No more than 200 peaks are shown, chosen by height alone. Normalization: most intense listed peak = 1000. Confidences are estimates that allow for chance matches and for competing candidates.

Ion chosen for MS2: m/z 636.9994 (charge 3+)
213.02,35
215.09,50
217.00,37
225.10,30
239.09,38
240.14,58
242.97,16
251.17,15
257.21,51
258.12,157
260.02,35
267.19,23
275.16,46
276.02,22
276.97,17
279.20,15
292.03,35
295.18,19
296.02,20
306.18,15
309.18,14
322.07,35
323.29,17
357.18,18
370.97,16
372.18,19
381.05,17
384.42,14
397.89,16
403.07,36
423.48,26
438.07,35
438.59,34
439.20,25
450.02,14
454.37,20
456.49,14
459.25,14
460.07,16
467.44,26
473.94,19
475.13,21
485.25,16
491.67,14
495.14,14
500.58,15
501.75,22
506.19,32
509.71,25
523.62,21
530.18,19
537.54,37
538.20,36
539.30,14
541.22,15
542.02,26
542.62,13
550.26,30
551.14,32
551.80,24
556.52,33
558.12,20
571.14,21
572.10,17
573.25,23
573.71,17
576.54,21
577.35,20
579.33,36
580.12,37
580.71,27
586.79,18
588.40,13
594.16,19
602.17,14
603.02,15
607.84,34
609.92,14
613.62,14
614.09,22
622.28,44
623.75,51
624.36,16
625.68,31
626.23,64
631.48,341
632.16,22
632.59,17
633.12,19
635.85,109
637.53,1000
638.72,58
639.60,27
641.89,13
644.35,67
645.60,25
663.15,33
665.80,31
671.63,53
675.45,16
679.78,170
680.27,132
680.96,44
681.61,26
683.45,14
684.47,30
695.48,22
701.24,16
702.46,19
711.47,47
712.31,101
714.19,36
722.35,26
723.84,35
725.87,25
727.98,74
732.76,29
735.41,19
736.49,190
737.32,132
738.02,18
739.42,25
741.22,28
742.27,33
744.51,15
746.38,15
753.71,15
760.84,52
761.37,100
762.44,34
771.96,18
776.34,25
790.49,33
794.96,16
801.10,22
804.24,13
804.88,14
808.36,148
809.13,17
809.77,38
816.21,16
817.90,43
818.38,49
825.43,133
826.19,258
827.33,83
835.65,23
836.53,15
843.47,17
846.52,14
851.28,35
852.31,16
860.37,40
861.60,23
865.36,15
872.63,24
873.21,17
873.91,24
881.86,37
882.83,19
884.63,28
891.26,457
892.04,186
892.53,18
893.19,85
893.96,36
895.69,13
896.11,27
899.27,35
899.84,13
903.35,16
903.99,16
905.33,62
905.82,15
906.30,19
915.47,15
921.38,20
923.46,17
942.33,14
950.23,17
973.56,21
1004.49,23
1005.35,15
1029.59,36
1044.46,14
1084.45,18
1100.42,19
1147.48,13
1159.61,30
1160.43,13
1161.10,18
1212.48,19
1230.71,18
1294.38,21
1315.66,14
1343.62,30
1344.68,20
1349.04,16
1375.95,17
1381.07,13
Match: KMEVTRDQLADALYQK
Certainty: very high, 99%
PTMs: none
Molecular formula: C82H137N23O27S
Calculated mass: 1907.9775 Da
Explained intensity: 20%
Cleavages seen: 10 of 15
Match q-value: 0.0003
Measured neutral mass: 1907.976 Da
Residues whose order the peaks leave open: T5-D7, Q8-L9, A10-D11, Q15-K16
Marked peaks: 257.21 is y2-H2O, 258.12 is y2-NH3, 275.16 is y2, 622.28 is y5, 644.35 is b11++, 679.78 is b12++, 711.47 is y12++, 736.49 is b13++, 761.37 is y13++, 808.36 is y7, 818.38 is b14++, 825.43 is y14++, 860.37 is b7, 891.26 is y15++

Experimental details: Taxonomy: Arabidopsis thaliana. Sample conditions: genotype: DCS5 overexpression (YFP tag); treatment: immunoprecipitation bait DCS5 (YFP tag). For digestion, trypsin was used. The peptide ions were fragmented by HCD; the mass spectrometer was Orbitrap Fusion. Low-resolution MS/MS; allow 0.5 m/z on fragment masses.